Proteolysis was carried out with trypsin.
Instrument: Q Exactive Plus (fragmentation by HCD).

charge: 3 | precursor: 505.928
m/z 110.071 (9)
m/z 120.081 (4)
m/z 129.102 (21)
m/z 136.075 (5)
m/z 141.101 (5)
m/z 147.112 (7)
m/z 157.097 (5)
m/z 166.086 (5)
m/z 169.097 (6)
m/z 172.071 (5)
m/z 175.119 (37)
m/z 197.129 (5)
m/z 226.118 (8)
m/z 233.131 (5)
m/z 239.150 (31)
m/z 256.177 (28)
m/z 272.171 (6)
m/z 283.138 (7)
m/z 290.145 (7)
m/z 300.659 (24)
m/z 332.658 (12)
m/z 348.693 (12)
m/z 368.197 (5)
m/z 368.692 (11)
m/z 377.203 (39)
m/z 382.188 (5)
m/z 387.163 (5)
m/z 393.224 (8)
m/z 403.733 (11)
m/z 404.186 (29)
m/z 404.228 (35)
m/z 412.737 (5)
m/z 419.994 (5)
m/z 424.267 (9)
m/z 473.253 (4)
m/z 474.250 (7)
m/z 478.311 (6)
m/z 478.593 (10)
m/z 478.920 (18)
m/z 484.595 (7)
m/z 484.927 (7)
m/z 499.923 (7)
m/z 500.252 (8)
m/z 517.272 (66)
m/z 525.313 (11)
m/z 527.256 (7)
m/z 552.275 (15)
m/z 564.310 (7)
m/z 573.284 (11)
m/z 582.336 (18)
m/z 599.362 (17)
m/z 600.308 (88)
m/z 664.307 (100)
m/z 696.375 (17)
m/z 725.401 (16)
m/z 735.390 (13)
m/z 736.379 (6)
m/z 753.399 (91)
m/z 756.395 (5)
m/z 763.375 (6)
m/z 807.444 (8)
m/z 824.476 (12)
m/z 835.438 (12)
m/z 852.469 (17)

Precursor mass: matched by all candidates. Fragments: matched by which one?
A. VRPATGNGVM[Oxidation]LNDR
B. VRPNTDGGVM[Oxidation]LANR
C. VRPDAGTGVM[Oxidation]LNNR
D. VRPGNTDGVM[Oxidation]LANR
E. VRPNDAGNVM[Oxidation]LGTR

Option A, VRPATGNGVM[Oxidation]LNDR.

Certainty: 99%
Peak annotations: 129.102 -> int(GV-CO), 141.101 -> int(PA-CO), 157.097 -> int(GV), 169.097 -> int(PA), 172.071 -> int(GN), 175.119 -> y1, 239.150 -> b2-NH3, 256.177 -> b2, 290.145 -> y2, 300.659 -> y5-CH4SO^2, 332.658 -> y5^2, 348.693 -> b7^2, 368.197 -> b8-H2O^2, 368.692 -> b8-NH3^2, 377.203 -> b8^2, 382.188 -> y6^2, 387.163 -> y3-NH3, 404.186 -> y3, 424.267 -> b4, 484.595 -> prec-CH4SO^3, 484.927 -> prec-CH4SO^3 isotope, 499.923 -> prec-H2O^3, 500.252 -> b10^2, 517.272 -> y4, 525.313 -> b5, 582.336 -> b6, 600.308 -> y5-CH4SO, 664.307 -> y5, 696.375 -> b7, 725.401 -> a8, 735.390 -> b8-H2O, 736.379 -> b8-NH3, 753.399 -> b8, 756.395 -> y7-CH4SO, 763.375 -> y6, 824.476 -> a9, 835.438 -> b9-NH3, 852.469 -> b9